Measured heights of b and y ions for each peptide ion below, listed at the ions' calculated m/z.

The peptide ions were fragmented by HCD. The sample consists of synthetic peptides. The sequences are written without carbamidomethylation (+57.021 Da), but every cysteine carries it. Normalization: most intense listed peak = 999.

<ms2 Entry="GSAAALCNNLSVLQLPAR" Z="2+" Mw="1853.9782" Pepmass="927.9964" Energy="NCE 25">
<mz>175.12 216.10 246.16 287.14 343.21 358.17 456.29 471.26 584.35 631.29 692.87 697.44 745.33 749.41 784.93 796.50 820.45 855.97 859.37 883.54 972.46 996.62 1059.49 1110.66 1158.56 1224.71 1271.64 1384.74 1399.70 1497.82 1512.78 1568.86</mz>
<intensity>50 50 20 80 999 220 410 170 270 70 40 450 20 60 60 160 40 40 50 500 120 150 30 150 60 280 50 549 70 240 140 100</intensity>
<assignment>"y(1)" "b(3)" "y(2)" "b(4)" "y(3)" "b(5)" "y(4)" "b(6)" "y(5)" "b(7)" "y(12)++" "y(6)" "b(8)" "y(13)++" "y(14)++" "y(7)" "y(15)++" "y(16)++" "b(9)" "y(8)" "b(10)" "y(9)" "b(11)" "y(10)" "b(12)" "y(11)" "b(13)" "y(12)" "b(14)" "y(13)" "b(15)" "y(14)"</assignment>
</ms2>

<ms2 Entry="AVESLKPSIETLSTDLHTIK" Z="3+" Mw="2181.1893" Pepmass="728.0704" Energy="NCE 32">
<mz>147.11 171.11 260.20 300.16 306.20 361.24 363.71 387.19 414.23 457.75 498.30 500.27 514.29 527.79 564.82 578.32 611.39 628.37 678.37 725.42 726.41 729.40 777.92 786.41 812.45 827.46 841.97 898.51 911.48 914.49 925.54 942.03 962.01 1006.55 1027.58 1054.58 1128.63 1155.63 1257.67 1268.71 1370.75 1457.78 1554.84</mz>
<intensity>160 799 70 150 20 210 20 140 70 150 250 130 90 60 50 60 280 70 20 20 230 20 110 10 140 370 110 30 20 999 150 70 10 150 230 210 180 170 80 20 20 20 180</intensity>
<assignment>"y(1)" "b(2)" "y(2)" "b(3)" "y(5)++" "y(3)" "y(6)++" "b(4)" "y(7)++" "y(8)++" "y(4)" "b(5)" "y(9)++" "b(10)++" "y(10)++" "b(11)++" "y(5)" "b(6)" "b(13)++" "b(7)" "y(6)" "y(13)++" "y(14)++" "b(15)++" "b(8)" "y(7)" "y(15)++" "y(16)++" "b(17)++" "y(8)" "b(9)" "y(17)++" "b(18)++" "y(18)++" "y(9)" "b(10)" "y(10)" "b(11)" "y(11)" "b(12)" "y(12)" "y(13)" "y(14)"</assignment>
</ms2>

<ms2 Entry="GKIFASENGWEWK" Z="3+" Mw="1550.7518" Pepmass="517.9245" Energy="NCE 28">
<mz>147.11 186.12 259.16 299.21 302.68 324.66 333.19 353.17 367.20 410.19 424.22 446.28 452.73 462.23 517.31 604.35 648.31 703.33 705.34 733.39 819.38 847.43 904.45 948.42 1035.45 1106.49 1219.57</mz>
<intensity>310 380 20 170 40 70 669 20 20 70 20 290 50 480 999 230 340 40 659 230 639 40 70 90 60 30 30</intensity>
<assignment>"y(1)" "b(2)" "b(5)++" "b(3)" "b(6)++" "y(4)++" "y(2)" "y(5)++" "b(7)++" "y(6)++" "b(8)++" "b(4)" "b(9)++" "y(3)" "b(5)" "b(6)" "y(4)" "b(12)++" "y(5)" "b(7)" "y(6)" "b(8)" "b(9)" "y(7)" "y(8)" "y(9)" "b(11)"</assignment>
</ms2>

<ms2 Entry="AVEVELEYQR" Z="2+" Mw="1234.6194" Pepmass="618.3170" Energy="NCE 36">
<mz>171.11 175.12 300.16 303.18 399.22 466.24 595.28 708.37 837.41 936.48 1065.52</mz>
<intensity>999 290 450 120 40 450 470 709 929 679 689</intensity>
<assignment>"b(2)" "y(1)" "b(3)" "y(2)" "b(4)" "y(3)" "y(4)" "y(5)" "y(6)" "y(7)" "y(8)"</assignment>
</ms2>

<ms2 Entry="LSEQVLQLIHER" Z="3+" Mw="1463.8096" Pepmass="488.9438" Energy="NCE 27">
<mz>175.12 201.12 221.11 277.66 304.16 330.17 334.20 398.23 441.22 454.77 458.22 504.30 554.30 557.29 568.33 632.85 667.39 670.38 676.37 795.45 798.44 908.53 911.52 1007.60 1135.66</mz>
<intensity>80 240 30 30 100 10 40 80 350 280 40 260 240 80 250 450 330 20 999 240 40 250 20 100 10</intensity>
<assignment>"y(1)" "b(2)" "y(3)++" "y(4)++" "y(2)" "b(3)" "y(5)++" "y(6)++" "y(3)" "y(7)++" "b(4)" "y(8)++" "y(4)" "b(5)" "y(9)++" "y(10)++" "y(5)" "b(6)" "y(11)++" "y(6)" "b(7)" "y(7)" "b(8)" "y(8)" "y(9)"</assignment>
</ms2>